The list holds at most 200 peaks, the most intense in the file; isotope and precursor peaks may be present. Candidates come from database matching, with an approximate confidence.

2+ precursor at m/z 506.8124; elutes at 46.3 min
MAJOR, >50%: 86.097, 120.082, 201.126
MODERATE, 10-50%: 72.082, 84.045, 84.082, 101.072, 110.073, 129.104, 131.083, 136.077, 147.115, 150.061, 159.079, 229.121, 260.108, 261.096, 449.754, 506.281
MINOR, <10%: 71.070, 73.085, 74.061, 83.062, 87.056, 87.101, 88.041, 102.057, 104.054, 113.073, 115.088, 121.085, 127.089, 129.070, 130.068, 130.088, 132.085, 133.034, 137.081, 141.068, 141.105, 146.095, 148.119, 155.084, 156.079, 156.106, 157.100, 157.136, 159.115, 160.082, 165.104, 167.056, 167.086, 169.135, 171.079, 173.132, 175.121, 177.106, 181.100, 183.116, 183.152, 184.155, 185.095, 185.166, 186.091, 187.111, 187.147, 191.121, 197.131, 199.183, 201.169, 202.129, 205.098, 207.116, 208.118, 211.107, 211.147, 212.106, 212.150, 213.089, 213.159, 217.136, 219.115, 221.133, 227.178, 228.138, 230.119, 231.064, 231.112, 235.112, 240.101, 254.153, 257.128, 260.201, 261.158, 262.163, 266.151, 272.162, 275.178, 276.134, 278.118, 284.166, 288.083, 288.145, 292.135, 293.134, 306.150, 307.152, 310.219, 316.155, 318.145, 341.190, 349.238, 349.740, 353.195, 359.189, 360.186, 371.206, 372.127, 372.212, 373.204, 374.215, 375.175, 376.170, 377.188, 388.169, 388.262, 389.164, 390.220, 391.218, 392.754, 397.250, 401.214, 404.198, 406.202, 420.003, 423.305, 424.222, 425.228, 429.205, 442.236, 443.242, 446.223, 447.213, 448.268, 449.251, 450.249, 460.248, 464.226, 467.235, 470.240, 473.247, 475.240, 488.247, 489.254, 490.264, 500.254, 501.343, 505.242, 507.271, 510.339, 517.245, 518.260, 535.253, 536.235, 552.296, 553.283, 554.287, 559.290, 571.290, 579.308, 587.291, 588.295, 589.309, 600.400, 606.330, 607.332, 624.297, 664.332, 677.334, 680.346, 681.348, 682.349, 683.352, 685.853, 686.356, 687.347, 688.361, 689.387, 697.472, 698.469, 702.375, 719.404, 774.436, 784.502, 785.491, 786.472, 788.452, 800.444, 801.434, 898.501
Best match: DISPVLLQK
Posterior probability: 45%
Measured neutral mass: 1011.610 Da
Fragment ions:
mz,ion
72.08,immonium V
73.09,immonium V iso1
84.05,immonium Q-NH3
84.08,immonium K-NH3
86.10,immonium L/I
87.10,immonium L/I iso1
88.04,a1
101.07,immonium Q
129.10,y1-H2O
130.09,y1-NH3
147.12,y1
148.12,y1 iso1
201.13,a2
202.13,a2 iso1
211.11,b2-H2O
229.12,b2
266.15,internal SPV-H2O
275.18,y2
284.17,internal SPV
310.22,internal PVL
316.16,b3
349.24,y6(2+)
349.74,y6(2+) iso1
388.26,y3
392.75,y7(2+)
397.25,internal ISPV
423.31,internal PVLL
501.34,y4
697.47,y6
698.47,y6 iso1
784.50,y7

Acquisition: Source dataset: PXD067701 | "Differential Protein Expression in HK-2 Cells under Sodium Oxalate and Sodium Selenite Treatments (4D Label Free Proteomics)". Derived from Homo sapiens. The sample: strain: HK-2; material: cells. Digestion protease: trypsin. These are HCD spectra acquired on Q Exactive.